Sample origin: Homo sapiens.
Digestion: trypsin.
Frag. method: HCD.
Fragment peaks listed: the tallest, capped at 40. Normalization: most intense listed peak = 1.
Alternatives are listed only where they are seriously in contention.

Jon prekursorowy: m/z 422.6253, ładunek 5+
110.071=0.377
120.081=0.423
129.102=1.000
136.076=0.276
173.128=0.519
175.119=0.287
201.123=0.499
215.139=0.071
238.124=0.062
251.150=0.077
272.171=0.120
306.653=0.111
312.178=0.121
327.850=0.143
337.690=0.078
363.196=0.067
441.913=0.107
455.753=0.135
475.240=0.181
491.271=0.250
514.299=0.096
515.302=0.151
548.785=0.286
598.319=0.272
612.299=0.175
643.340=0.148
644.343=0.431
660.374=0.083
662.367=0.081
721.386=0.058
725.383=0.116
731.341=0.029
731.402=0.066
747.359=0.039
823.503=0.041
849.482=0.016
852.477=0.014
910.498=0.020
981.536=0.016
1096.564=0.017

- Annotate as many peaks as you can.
  175.119,y1
312.178,y2
475.240,y3
238.124,y3++
612.299,y4
306.653,y4++
725.383,y5
363.196,y5++
910.498,y7
455.753,y7++
981.536,y8
491.271,y8++
327.850,y8+++
1096.564,y9
548.785,y9++
598.319,y10++
662.367,y11++
441.913,y11+++
201.123,a2
251.150,internal LH
110.071,imm(H)
120.081,imm(F)
136.076,imm(Y)

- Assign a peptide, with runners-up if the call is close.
  DLHTTAFKVDAGKLHYHR 0.99